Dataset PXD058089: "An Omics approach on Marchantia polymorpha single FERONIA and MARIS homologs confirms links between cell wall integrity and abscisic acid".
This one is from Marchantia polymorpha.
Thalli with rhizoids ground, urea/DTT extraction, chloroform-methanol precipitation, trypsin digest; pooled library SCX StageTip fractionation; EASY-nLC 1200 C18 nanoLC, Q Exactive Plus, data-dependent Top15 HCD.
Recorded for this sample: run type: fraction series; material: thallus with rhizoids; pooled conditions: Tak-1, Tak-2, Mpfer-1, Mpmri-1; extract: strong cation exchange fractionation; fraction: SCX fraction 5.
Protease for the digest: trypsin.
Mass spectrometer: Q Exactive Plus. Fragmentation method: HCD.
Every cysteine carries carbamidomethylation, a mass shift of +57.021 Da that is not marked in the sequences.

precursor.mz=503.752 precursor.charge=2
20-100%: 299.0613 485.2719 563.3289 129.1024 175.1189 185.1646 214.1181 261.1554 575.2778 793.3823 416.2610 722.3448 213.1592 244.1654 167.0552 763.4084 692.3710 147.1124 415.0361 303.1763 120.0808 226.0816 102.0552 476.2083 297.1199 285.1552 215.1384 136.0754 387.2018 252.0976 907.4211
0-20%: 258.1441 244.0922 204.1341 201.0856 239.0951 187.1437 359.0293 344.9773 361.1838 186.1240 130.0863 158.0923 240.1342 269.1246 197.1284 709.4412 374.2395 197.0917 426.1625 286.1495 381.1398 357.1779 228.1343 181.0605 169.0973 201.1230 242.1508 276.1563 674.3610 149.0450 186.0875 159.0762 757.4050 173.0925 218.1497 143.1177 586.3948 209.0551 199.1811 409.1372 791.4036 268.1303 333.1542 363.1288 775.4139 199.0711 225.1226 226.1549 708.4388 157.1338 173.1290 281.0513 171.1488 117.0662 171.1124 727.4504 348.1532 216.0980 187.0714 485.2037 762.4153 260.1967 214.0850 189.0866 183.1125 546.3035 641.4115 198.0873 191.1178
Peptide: VNAFVDADR
Conf.: 0.99
PTMs: none
Molecular formula: C43H67N13O15
Calculated monoisotopic mass: 1005.4880 Da
Fragment matches: imm. F at 120.0808, y1-NH3 at 158.0923, y1 at 175.1189, a2 at 186.1240, b2-NH3 at 197.0917, b2 at 214.1181, b3-NH3 at 268.1303, b3 at 285.1552, NAF internal at 333.1542, y3 at 361.1838, y4 at 476.2083, y5 at 575.2778, y6 at 722.3448, y7 at 793.3823, y8 at 907.4211
Another precursor seems to contribute: ENAEFLQR (2+), giving b2 at 244.0922, y2 at 303.1763, y3 at 416.2610, y4 at 563.3289, y5 at 692.3710, y6 at 763.4084